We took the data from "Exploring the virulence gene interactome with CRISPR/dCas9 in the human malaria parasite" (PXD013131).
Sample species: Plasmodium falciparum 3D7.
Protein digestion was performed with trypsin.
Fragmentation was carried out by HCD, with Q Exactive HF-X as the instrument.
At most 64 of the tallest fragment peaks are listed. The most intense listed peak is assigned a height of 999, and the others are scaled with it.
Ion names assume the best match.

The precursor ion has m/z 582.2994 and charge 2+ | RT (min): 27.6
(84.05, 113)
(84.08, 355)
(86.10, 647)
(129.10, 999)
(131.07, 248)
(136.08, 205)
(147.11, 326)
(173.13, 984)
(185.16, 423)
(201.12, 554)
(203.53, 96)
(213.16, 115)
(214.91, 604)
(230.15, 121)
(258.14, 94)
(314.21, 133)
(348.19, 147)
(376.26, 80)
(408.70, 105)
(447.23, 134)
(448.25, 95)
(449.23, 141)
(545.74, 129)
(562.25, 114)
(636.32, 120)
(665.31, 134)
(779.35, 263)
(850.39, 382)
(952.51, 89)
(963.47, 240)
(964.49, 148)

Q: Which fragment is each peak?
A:
* 147.11 = y1
* 348.19 = y4
* 449.23 = y5
* 665.31 = y7
* 779.35 = y8
* 850.39 = y9
* 963.47 = y10
* 201.12 = b2
* 314.21 = b3
* 129.10 = y1-H2O
* 173.13 = a2
* 84.05 = imm E-H2O
* 84.08 = imm K-NH3
* 86.10 = imm L/I

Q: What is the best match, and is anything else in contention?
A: SILANSETGSGK
Probability: 99%
Close rivals: none close

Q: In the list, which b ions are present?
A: b2 and b3.